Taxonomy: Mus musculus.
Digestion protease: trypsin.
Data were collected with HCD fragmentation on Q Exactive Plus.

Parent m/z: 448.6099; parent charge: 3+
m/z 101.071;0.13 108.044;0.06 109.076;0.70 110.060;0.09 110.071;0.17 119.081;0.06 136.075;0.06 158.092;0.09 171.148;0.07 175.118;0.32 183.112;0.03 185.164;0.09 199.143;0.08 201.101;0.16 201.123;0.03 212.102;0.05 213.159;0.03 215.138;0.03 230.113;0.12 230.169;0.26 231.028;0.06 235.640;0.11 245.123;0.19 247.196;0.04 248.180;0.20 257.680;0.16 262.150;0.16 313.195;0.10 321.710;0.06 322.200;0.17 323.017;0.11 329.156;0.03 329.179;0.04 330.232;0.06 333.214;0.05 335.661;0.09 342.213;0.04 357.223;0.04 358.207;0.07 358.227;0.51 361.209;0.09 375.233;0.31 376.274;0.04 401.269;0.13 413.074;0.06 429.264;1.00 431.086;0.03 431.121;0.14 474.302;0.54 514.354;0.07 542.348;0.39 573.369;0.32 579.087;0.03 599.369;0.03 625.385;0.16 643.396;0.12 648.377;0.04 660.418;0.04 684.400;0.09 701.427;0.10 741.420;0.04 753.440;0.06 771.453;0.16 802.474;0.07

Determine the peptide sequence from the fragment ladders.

The precursor is at m/z 448.6099, its charge is 3+, and its neutral mass is 1342.808 Da.

y ions: C-terminus first, starting mass water plus a proton (19.018):
y1 175.118: +156.100 = R
y2 262.150: +87.032 = S
y3 375.233: +113.083 = L/I
y4 474.302: +99.069 = V
y5 573.369: +99.067 = V
y6 701.427: +128.058 = Q
y7 802.474: +101.047 = T
Subtract the last y ion from the whole peptide (MH+): 541.34 = an unread stretch

Take a proton (1.007) as the start and read the b series from the N-terminus:
b1 358.227: +357.220 = Q with the terminal +229.16
b2 429.264: +71.037 = A
b3 542.348: +113.084 = L/I
b4 643.396: +101.048 = T
b5 771.453: +128.057 = Q

The assignment is [TMT6plex]-QAITQVVISR, and calculation gives its mass as 1342.814 Da. The steps do not tell L from I, so the letters chosen there are not shown by the ladders.

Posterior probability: 0.99
Fragment matches: 101.071: Q immonium | 158.092: y1-NH3 | 171.148: int. VV-CO | 175.118: y1 | 183.112: int. IS-H2O | 185.164: int. VI-CO | 199.143: int. VV | 201.123: int. IS | 212.102: int. TQ-H2O | 213.159: int. VI | 215.138: int. IT | 230.113: int. TQ | 230.169: whole tag | 245.123: y2-NH3 | 262.150: y2 | 329.179: int. TQV | 330.232: a1 | 342.213: y6-H2O++ | 357.223: y3-H2O | 358.207: y3-NH3 | 358.227: b1 | 375.233: y3 | 401.269: a2 | 429.264: b2 | 474.302: y4 | 514.354: a3 | 542.348: b3 | 573.369: y5 | 625.385: b4-H2O | 643.396: b4 | 684.400: y6-NH3 | 701.427: y6 | 753.440: b5-H2O | 771.453: b5 | 802.474: y7